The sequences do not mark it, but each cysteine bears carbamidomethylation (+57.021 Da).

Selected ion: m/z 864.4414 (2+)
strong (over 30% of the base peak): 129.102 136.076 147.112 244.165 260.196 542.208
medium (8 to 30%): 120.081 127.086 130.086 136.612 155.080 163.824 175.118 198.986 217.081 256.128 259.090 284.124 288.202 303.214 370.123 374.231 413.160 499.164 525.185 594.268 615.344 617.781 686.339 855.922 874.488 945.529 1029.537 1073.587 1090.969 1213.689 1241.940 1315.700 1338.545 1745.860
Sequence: [+26.0157]-QEEELQAKDEELLK [high]
Mods: an acetaldehyde adduct on the N-terminus; Calculated monoisotopic mass: 1726.8625 Da; Precursor mass error: +3.3 ppm; Bonds covered: 9 of 13; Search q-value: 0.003; Protein: Myosin-10 (Myh10, Q61879); Location: 850-863; Organism: Mus musculus; Residues the ladder does not order: K8-L12
Fragment ions:
  147.112 y1
  260.196 y2
  874.488 y7
  945.529 y8
  1073.587 y9
  1315.700 y11
  155.080 b1
  284.124 b2
  413.160 b3
  542.208 b4
  129.102 y1-H2O
  130.086 y1-NH3
  525.185 b4-NH3
  1338.545 b11-NH3
  127.086 a1
  256.128 a2
  855.922 precursor-NH3++
  259.090 internal EE

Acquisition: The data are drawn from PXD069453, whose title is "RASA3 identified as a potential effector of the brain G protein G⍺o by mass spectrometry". Organism: Mus musculus. Sample conditions: material: whole brain lysate immunoprecipitate; treatment: anti-Gαo IP, GDP; dose: 100 µM nucleotide; extract: gel plug in-gel tryptic digest. Digestion of the proteins employed trypsin. Note that the data were acquired on Q Exactive Plus with HCD fragmentation.